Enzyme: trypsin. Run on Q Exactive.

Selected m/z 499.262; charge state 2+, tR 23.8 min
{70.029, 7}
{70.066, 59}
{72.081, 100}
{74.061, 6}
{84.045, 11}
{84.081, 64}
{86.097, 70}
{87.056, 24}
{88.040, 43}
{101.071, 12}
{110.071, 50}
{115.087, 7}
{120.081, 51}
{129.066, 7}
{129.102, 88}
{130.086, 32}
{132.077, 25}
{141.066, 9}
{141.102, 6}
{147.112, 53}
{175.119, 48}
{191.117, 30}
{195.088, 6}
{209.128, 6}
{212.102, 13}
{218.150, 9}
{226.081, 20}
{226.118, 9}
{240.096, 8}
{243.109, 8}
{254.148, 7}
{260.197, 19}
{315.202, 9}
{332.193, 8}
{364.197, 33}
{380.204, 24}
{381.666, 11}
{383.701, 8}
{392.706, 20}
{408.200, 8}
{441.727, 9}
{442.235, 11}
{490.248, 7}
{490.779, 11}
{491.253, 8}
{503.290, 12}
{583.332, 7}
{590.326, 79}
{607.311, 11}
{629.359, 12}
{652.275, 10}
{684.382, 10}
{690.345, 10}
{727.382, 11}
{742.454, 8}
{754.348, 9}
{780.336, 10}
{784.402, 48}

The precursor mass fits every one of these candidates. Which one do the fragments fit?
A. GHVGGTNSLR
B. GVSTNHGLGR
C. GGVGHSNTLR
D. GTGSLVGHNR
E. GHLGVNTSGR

Option C, GGVGHSNTLR. How many b and y ions match? 4 for A, 2 for B, 9 for C, 1 for D and 4 for E.

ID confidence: 0.99
Identified fragments: 72.081 is immonium V, 590.326 is y5, 86.097 is immonium L/I, 110.071 is immonium H, 784.402 is y7, 175.119 is y1, 364.197 is y6++, 87.056 is a2, 380.204 is a5, 392.706 is y7++, 503.290 is y4, 727.382 is y6, 442.235 is y8++, 408.200 is b5, 383.701 is y7-H2O++, 490.248 is parent-H2O++, 195.088 is internal GH, 74.061 is immonium T